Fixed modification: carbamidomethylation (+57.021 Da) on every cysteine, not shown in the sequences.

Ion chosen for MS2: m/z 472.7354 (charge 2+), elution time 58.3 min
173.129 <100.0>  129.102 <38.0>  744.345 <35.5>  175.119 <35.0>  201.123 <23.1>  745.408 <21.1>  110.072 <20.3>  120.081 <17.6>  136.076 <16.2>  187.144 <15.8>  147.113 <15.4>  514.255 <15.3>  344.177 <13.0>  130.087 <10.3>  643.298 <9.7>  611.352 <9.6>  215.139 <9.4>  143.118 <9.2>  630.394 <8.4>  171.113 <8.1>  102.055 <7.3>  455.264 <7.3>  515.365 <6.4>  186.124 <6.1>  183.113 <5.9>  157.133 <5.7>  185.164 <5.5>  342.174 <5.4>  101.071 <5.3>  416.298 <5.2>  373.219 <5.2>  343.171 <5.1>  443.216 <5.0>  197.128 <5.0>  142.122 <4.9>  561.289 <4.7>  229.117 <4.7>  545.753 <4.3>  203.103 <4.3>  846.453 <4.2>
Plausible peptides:
#1 SITEAMHR (99%)
Chemical formula: C38H65N13O13S
Calculated monoisotopic mass: 943.4546 Da
Backbone bonds with an ion: 5 of 7
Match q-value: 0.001
Protein: Plectin (PLEC, Q15149)
Species: Homo sapiens
Neutral mass: 943.456 Da
Interpreted peaks:
| m/z | ion |
|---|---|
| 102.055 | Imm-E |
| 110.072 | Imm-H |
| 173.129 | a2 |
| 175.119 | y1 |
| 183.113 | b2-H2O |
| 187.144 | int IT-CO |
| 197.128 | int IT-H2O |
| 201.123 | b2 |
| 215.139 | int IT |
| 443.216 | y3 |
| 514.255 | y4 |
| 643.298 | y5 |
| 744.345 | y6 |

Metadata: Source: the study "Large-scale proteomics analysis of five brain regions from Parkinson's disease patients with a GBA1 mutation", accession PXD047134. Sample organism: Homo sapiens. Non-targeted proteomics of post-mortem brain tissue from Parkinson's disease patients with a GBA1 mutation, idiopathic Parkinson's disease patients and matched controls. The study asks how protein levels and pathways differ between these groups across five brain regions. Sample conditions: material: brain tissue; clinical group: idiopathic Parkinson's disease. Proteins were cut into peptides with trypsin. For these measurements the instrument was Q Exactive HF and fragmentation was done by HCD.